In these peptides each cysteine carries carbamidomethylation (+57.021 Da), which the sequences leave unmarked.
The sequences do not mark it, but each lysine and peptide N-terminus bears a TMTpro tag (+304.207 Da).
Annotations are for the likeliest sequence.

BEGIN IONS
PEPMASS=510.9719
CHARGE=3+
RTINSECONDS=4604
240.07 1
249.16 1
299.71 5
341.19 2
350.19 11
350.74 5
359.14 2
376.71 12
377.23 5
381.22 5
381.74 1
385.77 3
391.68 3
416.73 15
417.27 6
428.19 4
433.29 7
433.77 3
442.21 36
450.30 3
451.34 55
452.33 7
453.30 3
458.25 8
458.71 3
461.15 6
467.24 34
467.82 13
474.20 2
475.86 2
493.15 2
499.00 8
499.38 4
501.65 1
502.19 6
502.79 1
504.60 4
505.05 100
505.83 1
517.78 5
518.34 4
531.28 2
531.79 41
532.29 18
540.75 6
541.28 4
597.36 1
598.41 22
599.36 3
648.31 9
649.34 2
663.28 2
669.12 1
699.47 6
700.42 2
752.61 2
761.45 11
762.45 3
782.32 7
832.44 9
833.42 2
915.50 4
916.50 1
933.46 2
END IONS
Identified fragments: {"y_2++": 299.71, "y_3++": 350.19, "y_4-H2O++": 376.71, "b_4++": 381.22, "y_4++": 385.77, "b_5++": 416.73, "y_5++": 442.21, "y_1": 451.34, "y_1 isotope": 452.33, "b_6-H2O++": 458.25, "b_6++": 467.24, "precursor-H2O+++": 505.05, "b_7-H2O++": 531.79, "y_2": 598.41, "y_2 isotope": 599.36, "b_3": 648.31, "b_3 isotope": 649.34, "y_3": 699.47, "y_3 isotope": 700.42, "b_4": 761.45, "b_4 isotope": 762.45, "b_5": 832.44, "b_5 isotope": 833.42, "b_6-H2O": 915.50, "b_6-H2O isotope": 916.50, "b_6": 933.46}
Shortlist:
1. VDELATFK - secure, 99%
Calculated monoisotopic mass: 1529.8950 Da
Error: -0.8 ppm
Intensity explained: 73%
Bonds covered: 5 of 7
From protein: Citrate synthase (KY5_2891c, A0A291Q874)
Residues: 101-108
Organism: Streptomyces formicae

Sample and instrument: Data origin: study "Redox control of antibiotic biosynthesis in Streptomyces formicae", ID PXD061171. The sample comes from Streptomyces formicae. The sample: material: whole-cell biomass; medium: SFM agar; time: 5 days growth. The peptides result from digestion with trypsin. How were the spectra acquired? On Orbitrap Eclipse, using CID. Fragments were measured at unit resolution, so match them within 0.5 m/z.